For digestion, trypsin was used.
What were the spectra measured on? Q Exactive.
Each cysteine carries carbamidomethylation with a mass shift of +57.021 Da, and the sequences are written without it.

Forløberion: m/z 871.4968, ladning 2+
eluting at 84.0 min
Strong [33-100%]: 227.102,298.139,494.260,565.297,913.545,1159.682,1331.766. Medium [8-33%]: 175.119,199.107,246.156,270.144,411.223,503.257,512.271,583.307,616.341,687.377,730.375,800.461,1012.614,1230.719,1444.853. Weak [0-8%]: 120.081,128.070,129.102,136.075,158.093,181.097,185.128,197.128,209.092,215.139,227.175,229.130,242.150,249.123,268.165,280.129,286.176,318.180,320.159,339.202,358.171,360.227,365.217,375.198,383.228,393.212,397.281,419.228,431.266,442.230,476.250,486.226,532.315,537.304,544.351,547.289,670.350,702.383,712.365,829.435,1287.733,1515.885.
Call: [+26.0157]-EAALTAFVLIALQEAR
How sure: fairly confident, 90%
Next best: -
Modifications: an acetaldehyde adduct on the N-terminus | Monoisotopic mass: 1740.9774 Da | Precursor mass error: +0.9 ppm | Cleavages seen: 14 of 15
Fragment assignments: 120.081 -> imm F | 128.070 -> a1 | 158.093 -> y1-17 | 175.119 -> y1 | 185.128 -> internal AL | 197.128 -> internal LT-18 | 199.107 -> a2 | 209.092 -> b2-18 | 215.139 -> internal LT | 227.102 -> b2 | 227.175 -> internal LI | 229.130 -> y2-17 | 242.150 -> internal LQ | 246.156 -> y2 | 268.165 -> internal ALT-18 | 270.144 -> a3 | 280.129 -> b3-18 | 286.176 -> internal ALT | 298.139 -> b3 | 318.180 -> internal AFV | 320.159 -> internal TAF | 358.171 -> y3-17 | 360.227 -> internal FVL | 375.198 -> y3 | 383.228 -> a4 | 393.212 -> b4-18 | 397.281 -> internal VLIA | 411.223 -> b4 | 419.228 -> internal TAFV | 431.266 -> internal AFVL | 442.230 -> internal ALQE | 486.226 -> y4-17 | 494.260 -> b5-18 | 503.257 -> y4 | 512.271 -> b5 | 565.297 -> b6-18 | 583.307 -> b6 | 616.341 -> y5 | 670.350 -> y6-17 | 687.377 -> y6 | 702.383 -> a7 | 712.365 -> b7-18 | 730.375 -> b7 | 800.461 -> y7 | 913.545 -> y8 | 1012.614 -> y9 | 1159.682 -> y10 | 1230.719 -> y11 | 1331.766 -> y12 | 1444.853 -> y13 | 1515.885 -> y14